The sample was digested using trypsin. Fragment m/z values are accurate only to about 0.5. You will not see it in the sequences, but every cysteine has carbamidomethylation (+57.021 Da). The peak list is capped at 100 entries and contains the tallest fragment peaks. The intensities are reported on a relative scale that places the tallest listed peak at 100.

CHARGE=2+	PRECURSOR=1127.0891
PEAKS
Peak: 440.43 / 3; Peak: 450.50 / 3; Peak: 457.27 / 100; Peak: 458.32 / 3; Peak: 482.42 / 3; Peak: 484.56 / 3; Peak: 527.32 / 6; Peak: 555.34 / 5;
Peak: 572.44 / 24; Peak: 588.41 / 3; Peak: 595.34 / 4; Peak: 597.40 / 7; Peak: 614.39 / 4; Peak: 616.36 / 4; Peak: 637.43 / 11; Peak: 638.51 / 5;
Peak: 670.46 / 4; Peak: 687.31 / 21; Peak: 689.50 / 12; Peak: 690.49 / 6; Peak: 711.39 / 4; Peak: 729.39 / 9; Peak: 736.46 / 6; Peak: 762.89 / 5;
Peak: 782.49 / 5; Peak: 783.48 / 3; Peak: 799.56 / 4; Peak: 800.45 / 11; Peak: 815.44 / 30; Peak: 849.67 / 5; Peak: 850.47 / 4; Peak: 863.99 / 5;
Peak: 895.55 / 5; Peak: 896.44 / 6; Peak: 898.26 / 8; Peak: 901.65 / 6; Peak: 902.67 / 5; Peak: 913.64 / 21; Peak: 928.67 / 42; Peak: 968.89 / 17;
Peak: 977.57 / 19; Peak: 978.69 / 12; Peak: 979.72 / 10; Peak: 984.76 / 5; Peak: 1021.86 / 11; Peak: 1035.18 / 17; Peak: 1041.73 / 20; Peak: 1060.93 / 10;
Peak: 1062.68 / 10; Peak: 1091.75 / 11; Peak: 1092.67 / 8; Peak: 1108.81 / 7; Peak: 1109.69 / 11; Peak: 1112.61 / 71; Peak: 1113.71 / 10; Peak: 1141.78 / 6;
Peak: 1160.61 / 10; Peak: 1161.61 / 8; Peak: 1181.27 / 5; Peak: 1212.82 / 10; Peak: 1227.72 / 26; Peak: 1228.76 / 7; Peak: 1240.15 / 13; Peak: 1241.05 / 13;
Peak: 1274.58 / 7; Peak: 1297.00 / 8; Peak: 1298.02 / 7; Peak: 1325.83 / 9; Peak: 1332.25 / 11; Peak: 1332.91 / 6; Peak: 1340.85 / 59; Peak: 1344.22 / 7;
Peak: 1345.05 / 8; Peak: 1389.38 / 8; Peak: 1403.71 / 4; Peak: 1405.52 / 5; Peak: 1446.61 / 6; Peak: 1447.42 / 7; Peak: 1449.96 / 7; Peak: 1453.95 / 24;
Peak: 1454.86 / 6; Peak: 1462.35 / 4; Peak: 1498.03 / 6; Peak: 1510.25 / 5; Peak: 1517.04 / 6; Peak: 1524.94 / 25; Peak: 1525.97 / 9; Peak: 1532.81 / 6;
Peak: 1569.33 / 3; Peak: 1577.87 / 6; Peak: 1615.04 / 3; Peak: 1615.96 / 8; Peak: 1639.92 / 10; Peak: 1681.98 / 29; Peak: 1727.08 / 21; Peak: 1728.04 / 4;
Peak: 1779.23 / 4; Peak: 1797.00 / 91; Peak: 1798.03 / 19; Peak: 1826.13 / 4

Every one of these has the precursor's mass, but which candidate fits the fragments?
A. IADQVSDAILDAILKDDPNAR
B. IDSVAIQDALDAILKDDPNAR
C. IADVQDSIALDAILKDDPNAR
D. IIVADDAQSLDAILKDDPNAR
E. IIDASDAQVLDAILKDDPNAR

(A)
For the b and y ions, the match counts are 30 for A, 18 for B, 26 for C, 18 for D and 18 for E.

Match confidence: 99%
Peak annotations:
457.27: y4
572.44: y5
687.31: y6
815.44: y7
928.67: y8
1041.73: y9
1112.61: y10
1227.72: y11
1340.85: y12
1453.95: y13
1524.94: y14
1639.92: y15
1727.08: y16
1826.13: y17
977.57: y18++
1035.18: y19++
527.32: b5
614.39: b6
729.39: b7
800.45: b8
913.64: b9
1141.78: b11
1212.82: b12
1325.83: b13
1681.98: b16
1797.00: b17
440.43: y4-NH3
555.34: y5-NH3
670.46: y6-NH3
597.40: b6-NH3
711.39: b7-H2O
782.49: b8-H2O
895.55: b9-H2O
896.44: b9-NH3
458.32: y4 iso1
1113.71: y10 iso1
1228.76: y11 iso1
1454.86: y13 iso1
1525.97: y14 iso1
1728.04: y16 iso1
1798.03: b17 iso1